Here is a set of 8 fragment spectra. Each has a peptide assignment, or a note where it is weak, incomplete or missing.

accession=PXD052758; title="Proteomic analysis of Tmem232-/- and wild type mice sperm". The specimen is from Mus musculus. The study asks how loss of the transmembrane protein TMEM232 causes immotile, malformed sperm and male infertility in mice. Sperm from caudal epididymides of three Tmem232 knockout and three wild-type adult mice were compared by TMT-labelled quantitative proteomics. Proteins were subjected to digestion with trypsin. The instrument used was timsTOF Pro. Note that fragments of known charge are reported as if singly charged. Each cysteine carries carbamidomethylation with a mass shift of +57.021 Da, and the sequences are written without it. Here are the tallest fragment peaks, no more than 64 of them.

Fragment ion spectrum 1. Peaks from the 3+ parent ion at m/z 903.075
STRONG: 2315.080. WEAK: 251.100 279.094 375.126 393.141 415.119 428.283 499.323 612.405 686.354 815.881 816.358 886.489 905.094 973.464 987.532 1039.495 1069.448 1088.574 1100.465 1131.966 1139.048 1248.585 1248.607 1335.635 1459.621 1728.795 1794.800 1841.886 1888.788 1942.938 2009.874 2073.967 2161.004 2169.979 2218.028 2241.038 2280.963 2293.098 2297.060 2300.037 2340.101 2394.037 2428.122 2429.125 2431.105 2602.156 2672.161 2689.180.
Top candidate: none found

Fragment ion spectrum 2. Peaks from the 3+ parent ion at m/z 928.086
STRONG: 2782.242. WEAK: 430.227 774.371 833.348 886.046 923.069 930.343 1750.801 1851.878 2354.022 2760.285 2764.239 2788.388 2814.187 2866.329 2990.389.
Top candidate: IDDPTDSKPEDWDKPEHIPDPDAK with a sodium ion in place of a proton (+21.982 Da); the site is not settled
How sure: 40%
Explained peaks: {"430.227": "y4", "774.371": "y13²⁺", "2782.242": "p"}

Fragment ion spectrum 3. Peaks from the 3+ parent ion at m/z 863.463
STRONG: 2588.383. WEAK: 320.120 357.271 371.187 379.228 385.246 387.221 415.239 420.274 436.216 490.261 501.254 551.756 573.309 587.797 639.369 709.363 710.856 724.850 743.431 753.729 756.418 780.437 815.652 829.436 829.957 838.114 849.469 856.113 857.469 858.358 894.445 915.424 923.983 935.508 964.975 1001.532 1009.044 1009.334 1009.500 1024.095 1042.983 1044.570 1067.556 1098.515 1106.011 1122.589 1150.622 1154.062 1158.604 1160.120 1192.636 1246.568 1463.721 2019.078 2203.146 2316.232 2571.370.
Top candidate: SGKLDAFLVLEQLRCN(+0.98)GVLEGIR
How sure: 85%
Explained peaks: {"587.797": "y10²⁺", "743.431": "y7", "829.436": "y14²⁺", "857.469": "p-H2O³⁺", "935.508": "y16²⁺", "1001.532": "b18²⁺", "1009.044": "y17²⁺", "1044.570": "y18²⁺", "1122.589": "b20²⁺", "1158.604": "y20²⁺", "2203.146": "y19", "2316.232": "y20", "2588.383": "p"}

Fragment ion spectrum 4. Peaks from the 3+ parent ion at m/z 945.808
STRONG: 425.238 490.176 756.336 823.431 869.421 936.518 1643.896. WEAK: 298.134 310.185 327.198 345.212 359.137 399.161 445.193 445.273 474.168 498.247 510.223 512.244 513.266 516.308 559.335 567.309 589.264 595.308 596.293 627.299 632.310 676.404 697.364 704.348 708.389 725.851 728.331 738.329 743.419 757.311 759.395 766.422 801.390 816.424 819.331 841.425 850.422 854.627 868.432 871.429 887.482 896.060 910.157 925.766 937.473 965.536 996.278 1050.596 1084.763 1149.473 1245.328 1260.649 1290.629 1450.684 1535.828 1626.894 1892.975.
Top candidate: (+26.02)-DGILSDEIYCPPETAVLLGSYAVQAK
How sure: 40%
Explained peaks: {"425.238": "b4", "445.193": "int. LSDE", "445.273": "y4", "516.308": "y5", "595.308": "int. PPETAV", "627.299": "b6", "738.329": "b7-H2O", "756.336": "b7", "766.422": "y7", "823.431": "y8", "841.425": "a8", "869.421": "b8", "936.518": "y9", "1626.894": "y16-NH3", "1643.896": "y16"}

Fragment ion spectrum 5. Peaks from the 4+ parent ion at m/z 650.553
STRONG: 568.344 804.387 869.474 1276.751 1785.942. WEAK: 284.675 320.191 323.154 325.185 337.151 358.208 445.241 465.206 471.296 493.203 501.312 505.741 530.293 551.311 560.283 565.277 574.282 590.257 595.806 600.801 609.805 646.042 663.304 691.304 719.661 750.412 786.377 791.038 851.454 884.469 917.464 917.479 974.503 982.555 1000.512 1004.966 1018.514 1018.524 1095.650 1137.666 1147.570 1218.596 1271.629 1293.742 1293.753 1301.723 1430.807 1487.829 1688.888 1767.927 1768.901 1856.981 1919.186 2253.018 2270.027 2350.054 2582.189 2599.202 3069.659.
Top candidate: unidentified

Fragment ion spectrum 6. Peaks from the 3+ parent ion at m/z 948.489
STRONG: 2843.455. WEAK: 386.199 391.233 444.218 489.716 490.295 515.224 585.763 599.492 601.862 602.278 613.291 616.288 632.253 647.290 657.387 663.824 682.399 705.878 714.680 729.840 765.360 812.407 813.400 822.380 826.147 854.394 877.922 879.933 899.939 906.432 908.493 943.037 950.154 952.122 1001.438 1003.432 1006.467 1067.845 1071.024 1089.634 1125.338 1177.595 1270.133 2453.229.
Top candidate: M(+15.99)VVAS(-18.01)DKDGQPVTAEDLGVTGALTVLMK
How sure: 10%
Other possibilities: M(+15.99)VVASDKD(-18.01)GQPVTAEDLGVTGALTVLMK [10%]; M(+15.99)VVASD(-18.01)KDGQPVTAEDLGVTGALTVLMK [10%]
Explained peaks for the first candidate: {"391.233": "y3", "601.862": "y12²⁺", "613.291": "b12²⁺", "663.824": "b13²⁺", "877.922": "b17²⁺", "906.432": "b18²⁺", "1006.467": "b20²⁺", "1089.634": "y11", "1177.595": "b24²⁺", "2453.229": "b25", "2843.455": "p"}

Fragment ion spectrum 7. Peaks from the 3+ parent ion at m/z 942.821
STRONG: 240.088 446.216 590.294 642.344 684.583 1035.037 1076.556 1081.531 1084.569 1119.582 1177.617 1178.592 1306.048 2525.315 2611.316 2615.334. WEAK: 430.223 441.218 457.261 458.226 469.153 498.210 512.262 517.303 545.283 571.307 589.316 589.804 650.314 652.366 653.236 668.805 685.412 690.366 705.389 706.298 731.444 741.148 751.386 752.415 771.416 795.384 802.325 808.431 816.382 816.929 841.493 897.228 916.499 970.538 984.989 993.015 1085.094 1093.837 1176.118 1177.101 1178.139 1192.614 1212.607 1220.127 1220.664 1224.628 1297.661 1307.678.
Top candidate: TISSSLAVVDLIDAIQPGCINYDLVK and a sodium ion in place of a proton (+21.982 Da), position not fixed by the fragments
How sure: 40%
Explained peaks: {"457.261": "y4-NH3", "458.226": "b5-H2O", "571.307": "b6-H2O", "589.316": "b6", "589.804": "y10²⁺", "642.344": "b7-H2O", "751.386": "y6", "916.499": "y16²⁺", "984.989": "y17²⁺", "1081.531": "y9", "1119.582": "y20²⁺", "1176.118": "y21²⁺", "1178.592": "y10", "1297.661": "y24-H2O²⁺", "2525.315": "y23"}

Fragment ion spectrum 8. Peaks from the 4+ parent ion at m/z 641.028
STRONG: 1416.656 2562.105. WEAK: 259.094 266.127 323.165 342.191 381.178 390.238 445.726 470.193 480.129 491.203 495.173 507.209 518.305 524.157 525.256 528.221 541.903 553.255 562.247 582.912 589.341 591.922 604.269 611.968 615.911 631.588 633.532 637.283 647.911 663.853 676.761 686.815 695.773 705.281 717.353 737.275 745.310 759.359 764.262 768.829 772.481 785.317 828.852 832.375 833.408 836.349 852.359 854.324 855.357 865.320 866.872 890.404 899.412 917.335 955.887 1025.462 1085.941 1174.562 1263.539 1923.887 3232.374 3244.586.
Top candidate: HQGVMVGM(+15.99)GQKDSYVGDEAQSKR with a calcium ion in place of two protons (+37.947 Da) (unlocalised)
How sure: 40%
Explained peaks: {"266.127": "b2", "390.238": "y3", "445.726": "y8²⁺", "518.305": "y4", "525.256": "a5", "553.255": "b5", "589.341": "y5", "637.283": "y17³⁺", "705.281": "b13²⁺", "833.408": "y7", "836.349": "b15²⁺"}